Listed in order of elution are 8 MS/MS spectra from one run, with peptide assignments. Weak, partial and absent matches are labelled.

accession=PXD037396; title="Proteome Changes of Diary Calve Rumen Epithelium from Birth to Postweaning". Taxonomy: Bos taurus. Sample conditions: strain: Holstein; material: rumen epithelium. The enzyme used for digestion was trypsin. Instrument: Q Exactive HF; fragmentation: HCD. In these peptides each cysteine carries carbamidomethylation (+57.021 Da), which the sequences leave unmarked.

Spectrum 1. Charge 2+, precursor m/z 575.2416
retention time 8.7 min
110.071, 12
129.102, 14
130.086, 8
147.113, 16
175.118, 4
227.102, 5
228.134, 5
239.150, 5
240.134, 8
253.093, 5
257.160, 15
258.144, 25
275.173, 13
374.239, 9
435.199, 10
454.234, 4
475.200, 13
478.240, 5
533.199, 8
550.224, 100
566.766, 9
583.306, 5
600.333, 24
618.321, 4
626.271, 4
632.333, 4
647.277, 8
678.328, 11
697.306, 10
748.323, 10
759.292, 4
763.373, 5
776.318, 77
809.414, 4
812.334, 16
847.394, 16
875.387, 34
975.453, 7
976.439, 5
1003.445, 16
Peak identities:
  175.118 y1 +R
  626.271 y5
  697.306 y6 +A
  812.334 y7 +D
  475.200 y8(2+) +H
  110.071 imm H
Plausible peptides:
#1 AEHDAFCSGR, good, 90%
Chemical formula: C46H68N16O17S
Monoisotopic mass: 1148.4669 Da
Cleavages seen: 5 of 9

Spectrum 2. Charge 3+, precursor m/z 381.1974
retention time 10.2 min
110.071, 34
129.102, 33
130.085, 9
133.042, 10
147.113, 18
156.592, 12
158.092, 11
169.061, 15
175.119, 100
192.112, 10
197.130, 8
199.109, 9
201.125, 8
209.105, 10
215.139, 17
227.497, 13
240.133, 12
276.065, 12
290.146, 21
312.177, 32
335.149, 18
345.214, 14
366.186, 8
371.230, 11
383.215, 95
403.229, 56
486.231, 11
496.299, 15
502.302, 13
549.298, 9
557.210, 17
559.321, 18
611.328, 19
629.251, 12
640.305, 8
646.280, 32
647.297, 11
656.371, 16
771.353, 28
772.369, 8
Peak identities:
  175.119 y1 +R
  312.177 y2 +H
  156.592 y2(2+)
  383.215 y3 +A
  192.112 y3(2+)
  496.299 y4 +I
  611.328 y5 +D
  771.353 y6 +C
  371.230 b3 +KEL
  646.280 b5 +CD
  158.092 y1-17
  366.186 y3-17
  240.133 b2-18
  629.251 b5-17
  209.105 internal AH
  276.065 internal CD
  110.071 imm H
  133.042 imm C(cam)
Plausible peptides:
#1 KELCDIAHR, firm, 99%
Chemical formula: C47H80N16O15S
Monoisotopic mass: 1140.5710 Da
Cleavages seen: 6 of 8

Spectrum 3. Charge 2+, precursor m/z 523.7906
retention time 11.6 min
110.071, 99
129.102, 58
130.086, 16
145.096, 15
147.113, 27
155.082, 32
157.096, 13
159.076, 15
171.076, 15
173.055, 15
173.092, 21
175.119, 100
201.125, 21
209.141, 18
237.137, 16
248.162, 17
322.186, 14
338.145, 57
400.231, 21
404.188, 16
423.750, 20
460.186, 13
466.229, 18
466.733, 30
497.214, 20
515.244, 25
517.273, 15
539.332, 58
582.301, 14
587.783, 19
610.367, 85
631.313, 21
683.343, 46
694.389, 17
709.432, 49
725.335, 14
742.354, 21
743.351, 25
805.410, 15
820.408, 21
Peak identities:
  175.119 y1 +R
  539.332 y5
  610.367 y6 +A
  709.432 y7 +V
  423.750 y8(2+) +H
  338.145 b3 +AEH
  173.092 a2
  155.082 internal PG
  110.071 imm H
Plausible peptides:
#1 AEHVAPGPLR, firm, 99%
Chemical formula: C46H75N15O13
Monoisotopic mass: 1045.5669 Da
Cleavages seen: 5 of 9

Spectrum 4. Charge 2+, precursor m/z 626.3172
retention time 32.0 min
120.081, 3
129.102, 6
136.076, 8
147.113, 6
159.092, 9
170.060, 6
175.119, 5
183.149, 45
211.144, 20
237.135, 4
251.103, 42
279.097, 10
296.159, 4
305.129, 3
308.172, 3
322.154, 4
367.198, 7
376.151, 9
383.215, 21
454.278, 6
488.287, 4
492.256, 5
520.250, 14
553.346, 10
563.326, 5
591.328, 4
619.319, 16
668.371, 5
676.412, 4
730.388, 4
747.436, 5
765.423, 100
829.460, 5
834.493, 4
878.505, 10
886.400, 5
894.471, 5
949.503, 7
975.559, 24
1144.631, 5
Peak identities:
  175.119 y1 +R
  563.326 y4 +LFQ
  676.412 y5 +L
  747.436 y6 +A
  834.493 y7 +S
  949.503 y8 +D
  120.081 imm F
Plausible peptides:
#1 SSQDSALLFQR, good, 90%
Chemical formula: C53H86N16O19
Monoisotopic mass: 1250.6255 Da
Cleavages seen: 6 of 10

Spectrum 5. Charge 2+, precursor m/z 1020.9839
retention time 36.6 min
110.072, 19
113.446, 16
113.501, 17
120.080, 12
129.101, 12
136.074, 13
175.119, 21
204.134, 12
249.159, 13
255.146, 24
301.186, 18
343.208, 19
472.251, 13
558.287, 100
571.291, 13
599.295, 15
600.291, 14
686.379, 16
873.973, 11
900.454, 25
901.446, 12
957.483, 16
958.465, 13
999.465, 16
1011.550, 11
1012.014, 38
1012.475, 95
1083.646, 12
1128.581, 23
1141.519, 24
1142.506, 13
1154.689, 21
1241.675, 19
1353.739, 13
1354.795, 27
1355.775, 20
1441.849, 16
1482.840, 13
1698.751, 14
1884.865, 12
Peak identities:
  175.119 y1 +R
  343.208 y3 +AP
  472.251 y4 +E
  1012.475 y8
  1141.519 y9 +E
  1884.865 y16
  900.454 b8
  1698.751 b14
  255.146 y2-17
  120.080 imm F
  136.074 imm Y
Plausible peptides:
#1 RPLGTYPDEYFTEEAPR, good, 90%
Chemical formula: C92H133N23O30
Monoisotopic mass: 2039.9589 Da
Cleavages seen: 6 of 16

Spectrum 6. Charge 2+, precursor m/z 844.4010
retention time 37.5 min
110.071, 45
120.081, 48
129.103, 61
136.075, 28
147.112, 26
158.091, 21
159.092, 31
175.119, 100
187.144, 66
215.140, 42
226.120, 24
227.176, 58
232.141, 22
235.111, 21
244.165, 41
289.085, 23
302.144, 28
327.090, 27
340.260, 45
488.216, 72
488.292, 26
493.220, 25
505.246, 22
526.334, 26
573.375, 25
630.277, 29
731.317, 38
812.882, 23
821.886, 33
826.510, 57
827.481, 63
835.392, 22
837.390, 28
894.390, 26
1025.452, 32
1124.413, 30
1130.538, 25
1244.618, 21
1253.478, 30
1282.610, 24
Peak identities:
  175.119 y1 +R
  232.141 y2 +G
  837.390 y8
  1025.452 y10 +GM
  215.140 b2 +TI
  158.091 y1-17
  187.144 a2
  835.392 precursor-18(2+)
  120.081 imm F
Plausible peptides:
#1 TILTSM(+15.99)GMGDAFSQGR, good, 90%
Chemical formula: C69H114N20O25S2
Monoisotopic mass: 1686.7705 Da
Cleavages seen: 5 of 15

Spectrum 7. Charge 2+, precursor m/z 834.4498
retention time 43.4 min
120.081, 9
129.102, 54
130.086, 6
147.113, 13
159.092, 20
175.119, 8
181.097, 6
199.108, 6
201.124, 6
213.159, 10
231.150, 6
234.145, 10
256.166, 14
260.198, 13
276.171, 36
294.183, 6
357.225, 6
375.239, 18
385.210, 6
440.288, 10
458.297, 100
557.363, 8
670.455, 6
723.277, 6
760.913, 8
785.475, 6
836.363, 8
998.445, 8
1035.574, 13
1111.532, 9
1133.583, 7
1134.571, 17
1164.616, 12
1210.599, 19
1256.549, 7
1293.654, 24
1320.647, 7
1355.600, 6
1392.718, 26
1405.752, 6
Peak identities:
  147.113 y1 +K
  260.198 y2 +L
  458.297 y4 +PT
  557.363 y5 +V
  670.455 y6 +L
  785.475 y7 +D
  1035.574 y9 +SY
  1164.616 y10 +E
  1293.654 y11 +E
  1392.718 y12 +V
  760.913 y13(2+) +K
  276.171 b2 +FK
  375.239 b3 +V
  998.445 b8
  1111.532 b9 +L
  1210.599 b10 +V
  129.102 y1-18
  130.086 y1-17
  440.288 y4-18
  357.225 b3-18
  181.097 internal PT-18
  199.108 internal PT
  213.159 internal LV
  120.081 imm F
Plausible peptides:
#1 FKVEESYDLVPTLK, firm, 99%
Chemical formula: C78H122N16O24
Monoisotopic mass: 1666.8818 Da
Cleavages seen: 11 of 13

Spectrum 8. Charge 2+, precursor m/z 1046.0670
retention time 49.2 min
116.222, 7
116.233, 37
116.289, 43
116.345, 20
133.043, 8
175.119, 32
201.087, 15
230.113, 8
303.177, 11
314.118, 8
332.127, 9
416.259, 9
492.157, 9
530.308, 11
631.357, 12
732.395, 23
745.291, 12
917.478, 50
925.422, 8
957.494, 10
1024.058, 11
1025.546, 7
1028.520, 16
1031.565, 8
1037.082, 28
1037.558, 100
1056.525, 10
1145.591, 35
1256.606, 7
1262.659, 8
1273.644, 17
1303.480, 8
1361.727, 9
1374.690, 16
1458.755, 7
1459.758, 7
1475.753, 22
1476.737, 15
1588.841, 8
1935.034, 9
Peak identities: none
Plausible peptides: no peptide assigned
A peptide near this m/z would explain some peaks: EAMCPGVTGEDSSLLLTTQVEGQTTNLQR [z=3] - y1 175.119, b2 201.087, y2 303.177, b3 332.127, y3 416.259, b4 492.157, y4 530.308, y5 631.357, y6 732.395, y8 917.478, y10 1145.591, y11 1273.644, y12 1374.690, y13 1475.753